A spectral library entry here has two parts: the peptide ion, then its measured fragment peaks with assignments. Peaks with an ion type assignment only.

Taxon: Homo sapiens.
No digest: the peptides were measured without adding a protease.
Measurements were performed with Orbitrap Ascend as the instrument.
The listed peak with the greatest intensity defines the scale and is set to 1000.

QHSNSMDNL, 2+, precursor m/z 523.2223
110.071; 306 "immonium H"
132.102; 204 "y1"
229.119; 218 "y2-NH3"
246.145; 225 "y2"
248.114; 271 "b2-H2O"
249.098; 450 "b2-NH3"
266.125; 176 "b2"
536.222; 330 "b5-H2O"
537.204; 469 "b5-NH3"
554.233; 537 "b5"
667.263; 366 "b6-H2O"
685.274; 441 "b6"
782.290; 637 "b7-H2O"
783.276; 654 "b7-NH3"
800.300; 474 "b7"
896.327; 172 "b8-H2O"
897.318; 1000 "b8-NH3"
914.341; 354 "b8"
Reliability: confident, 99%

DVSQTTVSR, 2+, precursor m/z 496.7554
173.129; 68 "int(TV-CO)"
175.119; 26 "y1"
187.108; 651 "a2"
201.124; 10 "int(TV)"
215.103; 77 "b2"
245.125; 10 "y2-NH3"
262.151; 53 "y2"
284.125; 12 "b3-H2O"
302.136; 26 "b3"
317.146; 11 "int(SQT)"
361.220; 42 "y3"
462.268; 148 "y4"
545.305; 20 "y5-H2O"
563.315; 432 "y5"
673.364; 65 "y6-H2O"
674.349; 49 "y6-NH3"
691.375; 159 "y6"
760.396; 206 "y7-H2O"
761.384; 83 "y7-NH3"
778.406; 1000 "y7"
Reliability: confident, 99%

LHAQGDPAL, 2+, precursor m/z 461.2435
110.071; 68 "immonium H"
132.102; 140 "y1"
203.139; 62 "y2"
223.155; 26 "a2"
251.151; 162 "b2"
300.193; 119 "y3"
303.137; 21 "b6-NH3++"
322.188; 74 "b3"
372.151; 25 "int(AQGD)"
450.245; 38 "b4"
507.265; 36 "b5"
604.285; 146 "b6-H2O"
622.295; 1000 "b6"
719.348; 161 "b7"
762.391; 87 "a8"
773.365; 29 "b8-NH3"
790.384; 345 "b8"
Reliability: confident, 99%

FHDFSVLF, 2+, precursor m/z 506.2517
110.072; 56 "immonium H"
120.081; 1000 "immonium F"
166.086; 635 "y1"
279.170; 166 "y2"
285.135; 127 "b2"
400.161; 165 "b3"
547.231; 68 "b4"
616.253; 161 "b5-H2O"
634.263; 124 "b5"
705.335; 86 "a6"
715.320; 446 "b6-H2O"
733.330; 604 "b6"
846.416; 182 "b7"
Reliability: confident, 99%